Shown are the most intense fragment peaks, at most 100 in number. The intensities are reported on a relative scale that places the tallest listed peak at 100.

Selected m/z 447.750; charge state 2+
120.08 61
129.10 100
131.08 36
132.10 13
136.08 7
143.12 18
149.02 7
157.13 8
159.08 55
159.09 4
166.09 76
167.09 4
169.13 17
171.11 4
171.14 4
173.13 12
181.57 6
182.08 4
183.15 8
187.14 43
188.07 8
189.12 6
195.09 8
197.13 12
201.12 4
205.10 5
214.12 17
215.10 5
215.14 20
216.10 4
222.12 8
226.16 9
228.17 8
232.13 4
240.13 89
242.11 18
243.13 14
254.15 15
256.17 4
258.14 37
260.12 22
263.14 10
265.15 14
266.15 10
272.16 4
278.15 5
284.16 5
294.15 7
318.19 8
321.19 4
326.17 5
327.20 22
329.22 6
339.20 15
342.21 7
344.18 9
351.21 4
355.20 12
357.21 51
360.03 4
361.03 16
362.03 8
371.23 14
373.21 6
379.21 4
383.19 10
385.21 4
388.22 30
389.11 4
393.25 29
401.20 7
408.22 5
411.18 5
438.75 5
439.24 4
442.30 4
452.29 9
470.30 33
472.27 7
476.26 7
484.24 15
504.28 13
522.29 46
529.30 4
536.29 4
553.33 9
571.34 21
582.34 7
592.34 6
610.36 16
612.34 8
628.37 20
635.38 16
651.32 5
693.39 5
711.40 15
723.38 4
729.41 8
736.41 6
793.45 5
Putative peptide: TGTIEKVF
Reliability: firm
Other candidates: none
Monoisotopic mass: 893.4858 Da
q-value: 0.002
Residues the ladder does not order: none
Peaks accounted for:
immonium F	120.08
a2+	131.08
b2+	159.08
y1+	166.09
y1+ isotope	167.09
a3+	232.13
b3-H2O+	242.11
int GTI-H2O	254.15
b3+	260.12
y2+	265.15
int GTI	272.16
y5++	318.19
int TIE-H2O	326.17
int EKV-H2O	339.20
int TIE	344.18
b4-H2O+	355.20
int EKV	357.21
int IEK	371.23
b4+	373.21
y7-H2O++	388.22
y3+	393.25
int GTIE	401.20
precursor-H2O++	438.75
precursor-NH3++	439.24
int IEKV	470.30
int TIEK	472.27
b5-H2O+	484.24
y4-H2O+	504.28
y4+	522.29
b6-H2O+	612.34
y5+	635.38
b7-H2O+	711.40
b7+	729.41
y7+	793.45

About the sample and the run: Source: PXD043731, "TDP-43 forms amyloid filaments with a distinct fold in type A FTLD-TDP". organism=Homo sapiens. Protease used: chymotrypsin. The measurements used Orbitrap Eclipse as the mass spectrometer and HCD for fragmentation.